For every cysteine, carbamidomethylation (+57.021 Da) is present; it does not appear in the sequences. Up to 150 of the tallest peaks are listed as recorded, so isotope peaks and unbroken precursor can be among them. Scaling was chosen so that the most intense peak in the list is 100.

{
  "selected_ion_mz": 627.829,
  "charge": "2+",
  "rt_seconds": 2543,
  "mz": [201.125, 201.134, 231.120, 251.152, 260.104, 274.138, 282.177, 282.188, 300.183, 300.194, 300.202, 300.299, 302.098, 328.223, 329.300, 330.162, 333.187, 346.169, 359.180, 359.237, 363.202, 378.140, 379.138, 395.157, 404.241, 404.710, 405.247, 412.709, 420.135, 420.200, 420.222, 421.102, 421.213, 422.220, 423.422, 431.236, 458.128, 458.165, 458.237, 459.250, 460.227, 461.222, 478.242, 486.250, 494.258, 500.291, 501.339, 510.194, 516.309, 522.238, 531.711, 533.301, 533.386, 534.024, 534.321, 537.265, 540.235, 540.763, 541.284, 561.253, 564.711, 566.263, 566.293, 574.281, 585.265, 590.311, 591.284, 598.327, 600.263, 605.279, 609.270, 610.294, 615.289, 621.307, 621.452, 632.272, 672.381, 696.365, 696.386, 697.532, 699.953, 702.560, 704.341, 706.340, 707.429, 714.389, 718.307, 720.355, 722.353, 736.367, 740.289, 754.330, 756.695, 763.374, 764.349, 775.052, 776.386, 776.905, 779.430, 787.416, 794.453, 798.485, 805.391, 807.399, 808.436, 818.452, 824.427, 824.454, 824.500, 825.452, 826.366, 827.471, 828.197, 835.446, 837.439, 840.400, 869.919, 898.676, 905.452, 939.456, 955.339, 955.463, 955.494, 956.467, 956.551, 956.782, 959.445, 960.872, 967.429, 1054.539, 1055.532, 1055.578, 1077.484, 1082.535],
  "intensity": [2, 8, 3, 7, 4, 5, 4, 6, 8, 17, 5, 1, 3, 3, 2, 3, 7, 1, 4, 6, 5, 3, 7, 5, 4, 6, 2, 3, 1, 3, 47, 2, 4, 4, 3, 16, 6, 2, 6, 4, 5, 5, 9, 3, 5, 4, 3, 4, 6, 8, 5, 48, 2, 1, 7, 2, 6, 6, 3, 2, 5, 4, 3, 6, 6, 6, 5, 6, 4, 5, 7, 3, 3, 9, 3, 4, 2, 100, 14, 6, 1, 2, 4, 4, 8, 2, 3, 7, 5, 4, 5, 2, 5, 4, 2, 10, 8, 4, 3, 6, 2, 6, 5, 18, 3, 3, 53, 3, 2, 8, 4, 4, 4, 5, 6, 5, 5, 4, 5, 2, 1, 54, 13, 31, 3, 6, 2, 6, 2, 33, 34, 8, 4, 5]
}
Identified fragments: b2 (201.125), b3-H2O (282.177), b3 (300.194), y3 (333.187), y4 (420.222), b4 (431.236), y8 2+ (478.242), internal VMQY (522.238), y5 (533.301), b5-H2O (541.284), y6 (696.365), b6-H2O (704.341), b6 (722.353), y7-NH3 (807.399), y7 (824.427), b7 (835.446), b8-NH3 (905.452), y8 (955.463), y8 iso1 (956.467), y9 (1054.539)
First choice: TVVMQYLSSAR (99%)
Elemental formula: C54H91N15O17S; Theoretical neutral mass: 1253.6438 Da; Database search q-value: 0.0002; Neutral mass: 1253.643 Da

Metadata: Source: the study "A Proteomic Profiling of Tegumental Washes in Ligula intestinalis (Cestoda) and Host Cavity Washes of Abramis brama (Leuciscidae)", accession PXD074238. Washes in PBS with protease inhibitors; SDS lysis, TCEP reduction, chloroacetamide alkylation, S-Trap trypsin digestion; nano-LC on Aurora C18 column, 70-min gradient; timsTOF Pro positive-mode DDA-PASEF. Recorded for this sample: extract: PBS wash with protease inhibitors. Digestion enzyme: trypsin. Instrument | timsTOF Pro.